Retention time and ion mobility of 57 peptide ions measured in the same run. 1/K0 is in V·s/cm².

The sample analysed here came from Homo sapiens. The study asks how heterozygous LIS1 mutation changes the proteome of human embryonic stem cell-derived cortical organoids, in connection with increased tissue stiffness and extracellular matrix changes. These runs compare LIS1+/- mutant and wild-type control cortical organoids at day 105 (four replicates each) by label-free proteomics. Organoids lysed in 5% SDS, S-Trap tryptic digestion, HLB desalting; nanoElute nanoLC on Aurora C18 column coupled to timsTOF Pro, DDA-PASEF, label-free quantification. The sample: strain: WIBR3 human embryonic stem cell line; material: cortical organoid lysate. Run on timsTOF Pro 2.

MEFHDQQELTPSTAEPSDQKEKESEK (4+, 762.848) RT 25.9 min; 1/K0 = 0.945
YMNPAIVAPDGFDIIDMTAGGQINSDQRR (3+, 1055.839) RT 79.5 min; 1/K0 = 1.046
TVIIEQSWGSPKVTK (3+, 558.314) RT 40.4 min; 1/K0 = 0.848
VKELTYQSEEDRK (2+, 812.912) RT 9.8 min; 1/K0 = 0.999
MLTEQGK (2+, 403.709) RT 6.2 min; 1/K0 = 0.717
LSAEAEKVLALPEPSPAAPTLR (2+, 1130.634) RT 59.1 min; 1/K0 = 1.312
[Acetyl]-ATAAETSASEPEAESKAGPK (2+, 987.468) RT 23.9 min; 1/K0 = 1.121
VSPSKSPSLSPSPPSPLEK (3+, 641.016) RT 34.5 min; 1/K0 = 0.837
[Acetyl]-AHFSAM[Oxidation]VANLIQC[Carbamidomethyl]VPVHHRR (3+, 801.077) RT 66.9 min; 1/K0 = 1.005
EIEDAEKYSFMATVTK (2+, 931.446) RT 50.0 min; 1/K0 = 1.096
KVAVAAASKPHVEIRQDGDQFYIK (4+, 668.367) RT 44.2 min; 1/K0 = 0.939
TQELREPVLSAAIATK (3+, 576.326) RT 44.3 min; 1/K0 = 0.792
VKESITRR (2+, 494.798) RT 2.9 min; 1/K0 = 0.798
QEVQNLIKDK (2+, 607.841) RT 19.4 min; 1/K0 = 0.902
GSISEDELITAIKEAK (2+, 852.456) RT 56.9 min; 1/K0 = 1.117
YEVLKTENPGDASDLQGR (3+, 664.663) RT 34.7 min; 1/K0 = 0.845
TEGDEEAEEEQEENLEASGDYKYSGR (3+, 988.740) RT 36.6 min; 1/K0 = 0.953
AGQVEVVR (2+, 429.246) RT 10.9 min; 1/K0 = 0.743
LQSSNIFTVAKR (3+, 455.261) RT 32.1 min; 1/K0 = 0.749
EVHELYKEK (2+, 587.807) RT 6.5 min; 1/K0 = 0.886
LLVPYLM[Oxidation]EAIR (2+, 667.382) RT 66.9 min; 1/K0 = 0.933
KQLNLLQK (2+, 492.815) RT 19.5 min; 1/K0 = 0.829
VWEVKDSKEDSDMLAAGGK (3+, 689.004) RT 35.3 min; 1/K0 = 0.890
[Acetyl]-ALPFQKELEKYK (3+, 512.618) RT 56.2 min; 1/K0 = 0.743
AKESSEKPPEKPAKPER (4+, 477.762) RT 4.0 min; 1/K0 = 0.784
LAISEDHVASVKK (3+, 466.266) RT 17.4 min; 1/K0 = 0.747
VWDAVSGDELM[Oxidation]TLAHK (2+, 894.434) RT 52.3 min; 1/K0 = 1.134
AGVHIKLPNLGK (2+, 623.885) RT 37.9 min; 1/K0 = 0.953
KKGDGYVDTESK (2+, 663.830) RT 3.5 min; 1/K0 = 0.901
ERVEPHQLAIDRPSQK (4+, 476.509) RT 17.3 min; 1/K0 = 0.778
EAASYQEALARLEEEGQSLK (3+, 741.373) RT 63.8 min; 1/K0 = 0.923
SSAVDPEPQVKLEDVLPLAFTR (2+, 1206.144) RT 77.4 min; 1/K0 = 1.246
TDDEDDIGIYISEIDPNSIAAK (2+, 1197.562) RT 78.3 min; 1/K0 = 1.216
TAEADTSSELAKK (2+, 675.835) RT 8.4 min; 1/K0 = 0.952
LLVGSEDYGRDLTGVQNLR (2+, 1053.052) RT 54.7 min; 1/K0 = 1.209
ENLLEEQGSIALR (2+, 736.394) RT 52.8 min; 1/K0 = 0.975
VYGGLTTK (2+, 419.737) RT 13.6 min; 1/K0 = 0.745
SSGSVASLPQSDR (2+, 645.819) RT 18.5 min; 1/K0 = 0.885
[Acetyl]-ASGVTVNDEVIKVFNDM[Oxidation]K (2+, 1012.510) RT 65.4 min; 1/K0 = 1.131
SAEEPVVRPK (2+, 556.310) RT 8.9 min; 1/K0 = 0.892
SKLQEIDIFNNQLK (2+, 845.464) RT 53.7 min; 1/K0 = 1.051
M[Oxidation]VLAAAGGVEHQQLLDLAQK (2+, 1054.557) RT 52.1 min; 1/K0 = 1.240
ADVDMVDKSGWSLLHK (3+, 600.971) RT 50.0 min; 1/K0 = 0.845
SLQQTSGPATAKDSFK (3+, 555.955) RT 18.4 min; 1/K0 = 0.828
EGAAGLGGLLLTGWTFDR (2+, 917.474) RT 90.6 min; 1/K0 = 1.090
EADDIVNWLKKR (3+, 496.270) RT 48.2 min; 1/K0 = 0.749
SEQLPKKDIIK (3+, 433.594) RT 14.4 min; 1/K0 = 0.705
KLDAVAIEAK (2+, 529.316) RT 20.7 min; 1/K0 = 0.860
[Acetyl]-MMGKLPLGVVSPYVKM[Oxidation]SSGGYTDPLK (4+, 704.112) RT 74.4 min; 1/K0 = 0.876
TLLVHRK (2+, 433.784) RT 4.0 min; 1/K0 = 0.777
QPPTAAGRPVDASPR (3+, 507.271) RT 12.6 min; 1/K0 = 0.837
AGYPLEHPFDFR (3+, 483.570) RT 52.5 min; 1/K0 = 0.788
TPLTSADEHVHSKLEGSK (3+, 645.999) RT 19.6 min; 1/K0 = 0.866
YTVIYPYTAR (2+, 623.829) RT 43.2 min; 1/K0 = 0.912
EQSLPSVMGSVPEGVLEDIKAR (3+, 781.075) RT 71.4 min; 1/K0 = 0.988
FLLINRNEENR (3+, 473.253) RT 30.5 min; 1/K0 = 0.754
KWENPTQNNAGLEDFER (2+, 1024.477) RT 43.8 min; 1/K0 = 1.102